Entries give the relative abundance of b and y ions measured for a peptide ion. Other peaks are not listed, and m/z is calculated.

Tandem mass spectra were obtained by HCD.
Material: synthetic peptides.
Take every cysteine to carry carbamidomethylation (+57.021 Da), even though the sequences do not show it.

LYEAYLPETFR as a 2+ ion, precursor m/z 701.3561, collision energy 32
175.12  7 (y1)
277.15  45 (b2)
322.19  2 (y2)
325.17  4 (y5^2+)
381.71  1 (y6^2+)
406.20  18 (b3)
423.24  10 (y3)
477.23  13 (b4)
552.28  3 (y4)
640.30  3 (b5)
649.33  100 (y5)
753.38  1 (b6)
762.41  37 (y6)
925.48  40 (y7)
979.48  1 (b8)
996.51  37 (y8)
1125.56  43 (y9)
1288.62  4 (y10)

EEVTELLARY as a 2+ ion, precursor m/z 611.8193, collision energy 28
182.08  5 (y1)
259.09  53 (b2)
338.18  16 (y2)
358.16  11 (b3)
409.22  40 (y3)
433.24  7 (y7^2+)
459.21  5 (b4)
482.78  3 (y8^2+)
521.28  3 (b9^2+)
522.30  54 (y4)
588.25  4 (b5)
635.39  63 (y5)
701.34  3 (b6)
764.43  56 (y6)
814.42  1 (b7)
865.48  100 (y7)
964.55  45 (y8)
1041.56  3 (b9)
1093.59  1 (y9)

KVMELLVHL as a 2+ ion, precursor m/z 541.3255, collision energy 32
132.10  7 (y1)
228.17  9 (b2)
269.16  100 (y2)
368.23  17 (y3)
475.78  13 (b8^2+)
481.31  10 (y4)
594.40  11 (y5)
601.34  5 (b5)
714.42  14 (b6)
813.49  33 (b7)
854.48  57 (y7)
953.55  21 (y8)

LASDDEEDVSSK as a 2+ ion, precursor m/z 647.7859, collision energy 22
147.11  5 (y1)
185.13  81 (b2)
234.14  6 (y2)
272.16  12 (b3)
321.18  22 (y3)
387.19  8 (b4)
420.25  7 (y4)
502.21  7 (b5)
512.21  2 (y9^2+)
535.27  9 (y5)
555.73  36 (y10^2+)
591.24  16 (y11^2+)
631.26  4 (b6)
664.31  11 (y6)
760.30  2 (b7)
793.36  12 (y7)
875.33  4 (b8)
908.38  16 (y8)
974.39  6 (b9)
1023.41  17 (y9)
1110.44  100 (y10)
1181.48  14 (y11)

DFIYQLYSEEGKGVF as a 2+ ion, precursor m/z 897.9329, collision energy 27
166.09  68 (y1)
263.10  100 (b2)
376.19  86 (b3)
507.29  36 (y5)
667.31  40 (b5)
765.38  26 (y7)
765.86  48 (b13^2+)
780.39  46 (b6)
852.41  64 (y8)
1015.47  90 (y9)
1128.56  38 (y10)
1419.68  28 (y12)

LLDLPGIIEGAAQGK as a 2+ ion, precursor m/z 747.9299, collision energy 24
147.11  2 (y1)
204.13  2 (y2)
227.18  11 (b2)
332.19  2 (y3)
342.20  68 (b3)
403.23  2 (y4)
455.29  23 (b4)
520.79  31 (y11^2+)
531.29  6 (y6)
552.34  3 (b5)
577.33  12 (y12^2+)
609.36  3 (b6)
660.33  7 (y7)
691.39  2 (y14^2+)
722.44  4 (b7)
773.42  14 (y8)
835.53  2 (b8)
886.50  2 (y9)
943.52  8 (y10)
1040.57  100 (y11)
1153.66  4 (y12)
1268.68  12 (y13)